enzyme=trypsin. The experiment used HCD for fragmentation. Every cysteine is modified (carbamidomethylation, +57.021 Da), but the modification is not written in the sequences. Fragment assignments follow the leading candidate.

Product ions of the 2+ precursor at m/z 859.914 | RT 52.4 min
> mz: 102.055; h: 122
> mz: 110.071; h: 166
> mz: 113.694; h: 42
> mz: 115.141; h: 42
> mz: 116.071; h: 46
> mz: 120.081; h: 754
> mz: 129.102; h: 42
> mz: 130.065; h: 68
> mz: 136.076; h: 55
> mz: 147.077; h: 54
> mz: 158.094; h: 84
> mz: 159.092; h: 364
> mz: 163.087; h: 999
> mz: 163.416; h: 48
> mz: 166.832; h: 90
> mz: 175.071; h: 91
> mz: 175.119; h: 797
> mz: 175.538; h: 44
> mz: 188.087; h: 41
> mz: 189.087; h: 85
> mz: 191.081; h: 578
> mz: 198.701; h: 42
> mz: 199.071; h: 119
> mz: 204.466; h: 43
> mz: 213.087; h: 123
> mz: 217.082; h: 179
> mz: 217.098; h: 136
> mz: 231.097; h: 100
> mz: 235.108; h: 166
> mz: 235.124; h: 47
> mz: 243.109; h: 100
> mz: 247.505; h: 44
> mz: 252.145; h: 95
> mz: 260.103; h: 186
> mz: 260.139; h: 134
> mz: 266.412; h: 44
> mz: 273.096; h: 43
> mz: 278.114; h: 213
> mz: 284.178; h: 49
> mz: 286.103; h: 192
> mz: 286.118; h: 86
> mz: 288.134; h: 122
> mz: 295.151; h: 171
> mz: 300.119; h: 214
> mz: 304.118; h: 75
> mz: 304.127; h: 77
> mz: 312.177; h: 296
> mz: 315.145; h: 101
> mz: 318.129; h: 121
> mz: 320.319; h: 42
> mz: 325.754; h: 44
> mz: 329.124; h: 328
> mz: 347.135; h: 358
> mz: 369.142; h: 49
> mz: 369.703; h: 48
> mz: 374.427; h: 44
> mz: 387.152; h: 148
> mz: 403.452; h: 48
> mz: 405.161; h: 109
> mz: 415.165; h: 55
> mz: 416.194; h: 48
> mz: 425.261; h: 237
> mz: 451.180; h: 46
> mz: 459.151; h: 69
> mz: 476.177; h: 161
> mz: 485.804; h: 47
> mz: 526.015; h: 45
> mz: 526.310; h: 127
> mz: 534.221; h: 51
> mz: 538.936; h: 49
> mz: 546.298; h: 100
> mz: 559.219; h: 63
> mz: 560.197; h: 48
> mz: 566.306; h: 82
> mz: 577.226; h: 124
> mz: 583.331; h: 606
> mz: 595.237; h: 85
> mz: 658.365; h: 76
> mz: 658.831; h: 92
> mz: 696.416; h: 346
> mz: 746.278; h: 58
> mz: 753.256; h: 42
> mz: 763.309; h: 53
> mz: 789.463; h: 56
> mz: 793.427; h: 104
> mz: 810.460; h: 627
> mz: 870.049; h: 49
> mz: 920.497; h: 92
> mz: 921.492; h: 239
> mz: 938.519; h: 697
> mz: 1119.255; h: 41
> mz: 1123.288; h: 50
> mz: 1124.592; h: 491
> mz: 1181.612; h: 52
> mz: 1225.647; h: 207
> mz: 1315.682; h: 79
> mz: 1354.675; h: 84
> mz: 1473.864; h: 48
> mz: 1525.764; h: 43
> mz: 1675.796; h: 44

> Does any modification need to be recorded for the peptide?
Yes; carbamylation on the N-terminus.

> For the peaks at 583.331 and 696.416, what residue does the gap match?
Gap: 113.085 | Match: leucine or isoleucine (L/I) | Residue mass: 113.084

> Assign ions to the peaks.
175.12 [y1 +R], 312.18 [y2 +H], 425.26 [y3 +L], 526.31 [y4 +T], 583.33 [y5 +G], 696.42 [y6 +L], 810.46 [y7 +N], 938.52 [y8 +Q], 1124.59 [y9 +W], 1225.65 [y10 +T], 1354.68 [y11 +E], 191.08 [b1 +[Carbamyl]-F], 278.11 [b2 +S], 595.24 [b5 +SET], 158.09 [y1-NH3], 295.15 [y2-NH3], 566.31 [y5-NH3], 793.43 [y7-NH3], 920.50 [y8-H2O], 921.49 [y8-NH3], 260.10 [b2-H2O], 347.14 [b3-H2O], 476.18 [b4-H2O], 577.23 [b5-H2O], 763.31 [b6-H2O], 163.09 [a1], 147.08 [int SS-CO], 175.07 [int SS], 189.09 [int SE-CO], 199.07 [int SE-H2O], 213.09 [int ET-H2O], 217.08 [int SE], 231.10 [int ET], 243.11 [int QN], 260.14 [int TW-CO], 288.13 [int TW], 300.12 [int SET-H2O], 315.15 [int WQ], 318.13 [int SET], 405.16 [int SSET], 416.19 [int TWQ], 102.06 [E immonium], 110.07 [H immonium], 120.08 [F immonium], 159.09 [W immonium]

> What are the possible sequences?
[Carbamyl]-FSSETWQNLGTLHR
Confidence: 99%
Alternatives: none found

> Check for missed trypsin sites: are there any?
No, none.

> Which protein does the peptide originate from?
Putative protein-lysine deacylase ABHD14B (ABHD14B, Q96IU4), residues 43 to 56.

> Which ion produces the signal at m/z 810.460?
m/z 810.460 is identified as y7, representing the last 7 residues (NLGTLHR), charge 1+.